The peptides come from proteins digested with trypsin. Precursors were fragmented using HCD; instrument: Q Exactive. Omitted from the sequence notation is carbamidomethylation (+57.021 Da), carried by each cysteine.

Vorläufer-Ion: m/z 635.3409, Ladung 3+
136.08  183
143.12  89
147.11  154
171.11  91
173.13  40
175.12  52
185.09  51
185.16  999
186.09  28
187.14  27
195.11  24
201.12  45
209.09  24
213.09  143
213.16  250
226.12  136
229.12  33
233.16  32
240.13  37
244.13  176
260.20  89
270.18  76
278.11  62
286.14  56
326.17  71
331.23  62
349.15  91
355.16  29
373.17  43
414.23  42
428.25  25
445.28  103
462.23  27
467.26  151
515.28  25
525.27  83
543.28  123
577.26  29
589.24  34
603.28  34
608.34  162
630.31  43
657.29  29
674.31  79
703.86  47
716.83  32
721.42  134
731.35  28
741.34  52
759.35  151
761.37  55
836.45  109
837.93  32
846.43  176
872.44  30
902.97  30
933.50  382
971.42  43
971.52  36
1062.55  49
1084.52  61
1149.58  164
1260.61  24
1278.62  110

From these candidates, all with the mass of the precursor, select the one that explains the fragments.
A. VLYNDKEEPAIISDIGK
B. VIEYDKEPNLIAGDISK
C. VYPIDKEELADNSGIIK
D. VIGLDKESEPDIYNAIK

Option: D; peptide: VIGLDKESEPDIYNAIK.

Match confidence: 0.99
Ions assigned:
m/z 147.11: y1 +K
m/z 260.20: y2 +I
m/z 331.23: y3 +A
m/z 445.28: y4 +N
m/z 608.34: y5 +Y
m/z 721.42: y6 +I
m/z 836.45: y7 +D
m/z 933.50: y8 +P
m/z 467.26: y8++
m/z 1062.55: y9 +E
m/z 1149.58: y10 +S
m/z 1278.62: y11 +E
m/z 703.86: y12++ +K
m/z 761.37: y13++ +D
m/z 846.43: y15++ +GL
m/z 902.97: y16++ +I
m/z 213.16: b2 +VI
m/z 270.18: b3 +G
m/z 428.25: y4-NH3
m/z 1260.61: y11-H2O
m/z 185.16: a2
m/z 143.12: int. IG-CO
m/z 171.11: int. IG
m/z 185.09: int. PD-CO
m/z 186.09: int. NA
m/z 201.12: int. LD-CO
m/z 213.09: int. PD
m/z 229.12: int. LD
m/z 244.13: int. DK
m/z 278.11: int. YN
m/z 286.14: int. GLD
m/z 326.17: int. PDI
m/z 349.15: int. YNA
m/z 355.16: int. DKE-H2O
m/z 373.17: int. DKE
m/z 414.23: int. GLDK
m/z 462.23: int. IYNA
m/z 603.28: int. PDIYN
m/z 674.31: int. PDIYNA
m/z 136.08: immonium Y